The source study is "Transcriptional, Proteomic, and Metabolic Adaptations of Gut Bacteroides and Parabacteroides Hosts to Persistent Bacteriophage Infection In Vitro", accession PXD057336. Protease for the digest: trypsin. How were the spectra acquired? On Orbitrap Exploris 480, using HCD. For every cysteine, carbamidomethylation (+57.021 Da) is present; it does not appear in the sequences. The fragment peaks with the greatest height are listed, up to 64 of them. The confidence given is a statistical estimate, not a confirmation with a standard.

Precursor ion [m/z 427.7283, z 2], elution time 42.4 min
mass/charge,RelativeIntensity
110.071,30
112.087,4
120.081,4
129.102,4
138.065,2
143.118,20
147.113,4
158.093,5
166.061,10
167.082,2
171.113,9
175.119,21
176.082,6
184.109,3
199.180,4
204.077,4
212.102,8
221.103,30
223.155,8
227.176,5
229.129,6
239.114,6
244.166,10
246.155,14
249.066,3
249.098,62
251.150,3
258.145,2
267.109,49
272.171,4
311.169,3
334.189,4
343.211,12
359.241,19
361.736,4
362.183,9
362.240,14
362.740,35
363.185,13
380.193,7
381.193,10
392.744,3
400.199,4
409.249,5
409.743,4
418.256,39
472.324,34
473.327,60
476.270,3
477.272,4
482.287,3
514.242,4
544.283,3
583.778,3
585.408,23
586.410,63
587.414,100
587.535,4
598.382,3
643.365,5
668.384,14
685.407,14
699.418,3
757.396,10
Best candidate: PNVYHPK [low]
Precursor neutral mass: 853.442 Da
Annotated peaks:
y1	147.113
y2	244.166
y4	544.283
y5	643.365
y6	757.396
b2	212.102
b3	311.169
y1-H2O	129.102
a2	184.109
immonium H	110.071